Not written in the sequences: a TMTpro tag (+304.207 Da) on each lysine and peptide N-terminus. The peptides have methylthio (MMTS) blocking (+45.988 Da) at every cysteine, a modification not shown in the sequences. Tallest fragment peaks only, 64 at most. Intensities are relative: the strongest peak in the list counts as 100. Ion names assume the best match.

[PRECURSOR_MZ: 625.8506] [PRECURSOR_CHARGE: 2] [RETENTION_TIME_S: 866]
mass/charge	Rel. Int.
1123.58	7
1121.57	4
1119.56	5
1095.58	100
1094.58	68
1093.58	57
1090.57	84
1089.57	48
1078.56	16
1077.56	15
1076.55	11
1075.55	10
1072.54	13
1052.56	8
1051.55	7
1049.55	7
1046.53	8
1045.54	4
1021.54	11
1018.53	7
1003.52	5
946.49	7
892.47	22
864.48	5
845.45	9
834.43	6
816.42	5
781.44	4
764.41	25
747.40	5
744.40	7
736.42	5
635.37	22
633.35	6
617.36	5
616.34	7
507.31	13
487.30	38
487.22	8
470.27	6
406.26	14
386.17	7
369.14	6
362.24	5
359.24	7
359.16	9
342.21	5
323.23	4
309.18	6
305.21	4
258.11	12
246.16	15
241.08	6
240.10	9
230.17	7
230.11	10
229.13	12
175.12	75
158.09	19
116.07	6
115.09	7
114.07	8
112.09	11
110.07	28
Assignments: 175.12 y1 +R, 246.16 y2 +A, 359.24 y3 +L, 487.30 y4 +Q, 616.34 y5 +E, 744.40 y6 +Q, 845.45 y7 +T, 406.26 b1 +T, 507.31 b2 +T, 635.37 b3 +Q, 764.41 b4 +E, 892.47 b5 +Q, 158.09 y1-NH3, 229.13 y2-NH3, 342.21 y3-NH3, 470.27 y4-NH3, 617.36 b3-H2O, 736.42 a4, 864.48 a5, 359.16 int. TQE, 386.17 int. QEQ, 487.22 int. TQEQ, 112.09 imm. R-NH3, 305.21 tag ion
Best match: TTQEQLAR
P(correct): 0.99
Modified residues: only the fixed ones
Calculated mass: 1249.6951 Da
Mass error: -6.8 ppm
Share of listed intensity explained: 35%
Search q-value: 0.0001
From protein: Ribosome-binding protein 1 (RRBP1, Q9P2E9)
Residues: 1376-1383
Taxon: Homo sapiens
Neutral mass: 1249.687 Da
Order not shown by the fragments: none

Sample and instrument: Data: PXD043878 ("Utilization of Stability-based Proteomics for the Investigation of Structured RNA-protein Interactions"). This one is from Homo sapiens. Experimental condition: strain: LNCaP; material: nuclear lysate. Protease used: trypsin. Run on Orbitrap Exploris 480, fragmented with HCD.